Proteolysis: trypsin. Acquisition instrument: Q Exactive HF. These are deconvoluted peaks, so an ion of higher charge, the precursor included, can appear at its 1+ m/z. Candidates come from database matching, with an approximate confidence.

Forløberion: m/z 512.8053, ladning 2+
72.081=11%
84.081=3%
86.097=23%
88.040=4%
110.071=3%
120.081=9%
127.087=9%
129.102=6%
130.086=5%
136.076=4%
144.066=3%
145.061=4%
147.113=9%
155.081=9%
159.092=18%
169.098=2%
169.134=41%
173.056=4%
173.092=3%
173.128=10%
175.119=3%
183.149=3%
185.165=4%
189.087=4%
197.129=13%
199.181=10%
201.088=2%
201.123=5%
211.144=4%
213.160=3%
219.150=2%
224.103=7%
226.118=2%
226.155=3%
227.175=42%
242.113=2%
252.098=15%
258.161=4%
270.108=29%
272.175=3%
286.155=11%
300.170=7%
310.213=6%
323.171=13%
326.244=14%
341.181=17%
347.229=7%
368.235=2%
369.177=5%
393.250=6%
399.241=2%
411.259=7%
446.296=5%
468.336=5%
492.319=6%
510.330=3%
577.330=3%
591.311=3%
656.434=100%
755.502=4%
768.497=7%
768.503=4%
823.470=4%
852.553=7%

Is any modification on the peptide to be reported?
No.

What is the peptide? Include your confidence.
DGPVPIVTVK
Assignment confidence: very strong
Runners-up: none

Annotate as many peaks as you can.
{"y_6": 656.434, "b_3": 270.108, "imm. L/I": 86.097, "a_4": 341.181, "b_3-H2O": 252.098, "imm. V": 72.081, "y_1": 147.113, "internal PIVT": 411.259, "y_8": 852.553, "y_3": 347.229, "y_1-H2O": 129.102, "internal VPI": 310.213, "y_4": 446.296, "b_4": 369.177, "y_1-NH3": 130.086, "y_7": 755.502, "a_2": 145.061, "a_1": 88.040, "b_2": 173.056, "internal PIVTV": 510.330, "imm. K-NH3": 84.081, "a_3": 242.113}

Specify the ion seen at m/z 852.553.
The peak at m/z 852.553 is y_8: the last 8 residues (PVPIVTVK), charge 1+.

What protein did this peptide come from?
Universal stress protein PHOS32 (PHOS32, Q8VYN9), residues 209 to 218; the same sequence is also encoded elsewhere (other genes: 1).

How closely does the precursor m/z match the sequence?
Error in ppm: -0.4 (calculated m/z 512.8055).